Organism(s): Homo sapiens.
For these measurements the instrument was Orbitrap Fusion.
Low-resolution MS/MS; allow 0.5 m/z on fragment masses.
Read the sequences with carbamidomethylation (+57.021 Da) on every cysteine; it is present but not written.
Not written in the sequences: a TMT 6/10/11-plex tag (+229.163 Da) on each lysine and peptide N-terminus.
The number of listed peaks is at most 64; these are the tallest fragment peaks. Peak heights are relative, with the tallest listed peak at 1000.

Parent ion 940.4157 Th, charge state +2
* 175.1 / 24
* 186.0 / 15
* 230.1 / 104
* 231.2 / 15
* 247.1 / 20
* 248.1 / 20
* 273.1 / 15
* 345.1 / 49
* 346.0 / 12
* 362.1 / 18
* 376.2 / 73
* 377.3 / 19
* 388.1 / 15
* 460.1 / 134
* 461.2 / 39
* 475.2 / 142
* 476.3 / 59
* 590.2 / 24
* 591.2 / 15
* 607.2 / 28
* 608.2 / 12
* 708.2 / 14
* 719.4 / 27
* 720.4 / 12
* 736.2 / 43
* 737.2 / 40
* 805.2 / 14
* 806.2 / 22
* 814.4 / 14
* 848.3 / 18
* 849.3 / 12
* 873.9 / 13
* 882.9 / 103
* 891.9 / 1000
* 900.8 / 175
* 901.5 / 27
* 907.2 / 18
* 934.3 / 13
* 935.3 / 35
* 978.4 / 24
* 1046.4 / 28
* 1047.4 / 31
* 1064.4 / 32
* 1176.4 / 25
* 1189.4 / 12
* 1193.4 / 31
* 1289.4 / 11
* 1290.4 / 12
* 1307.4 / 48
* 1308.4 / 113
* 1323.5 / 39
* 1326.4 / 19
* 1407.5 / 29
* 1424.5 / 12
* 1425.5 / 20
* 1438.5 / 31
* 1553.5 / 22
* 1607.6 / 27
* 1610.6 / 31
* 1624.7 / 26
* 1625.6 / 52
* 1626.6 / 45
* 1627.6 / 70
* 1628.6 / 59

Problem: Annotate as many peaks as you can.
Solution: 376.2 y1 | 475.2 y2 | 590.2 y3 | 719.4 y4 | 345.1 b1 | 460.1 b2 | 607.2 b3 | 736.2 b4 | 1046.4 y7-98 | 805.2 b5-98 | 934.3 b6-98 | 1307.4 b9-98 | 891.9 precursor-98(2+) | 377.3 y1 13C | 461.2 b2 13C | 476.3 y2 13C | 608.2 b3 13C | 720.4 y4 13C

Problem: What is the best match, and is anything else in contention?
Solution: DDFES[+79.9663]EEEDVK
Confidence in the match: 99%

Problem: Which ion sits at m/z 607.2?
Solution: Identity of m/z 607.2: b3 - the first 3 residues (DDF), charge 1+.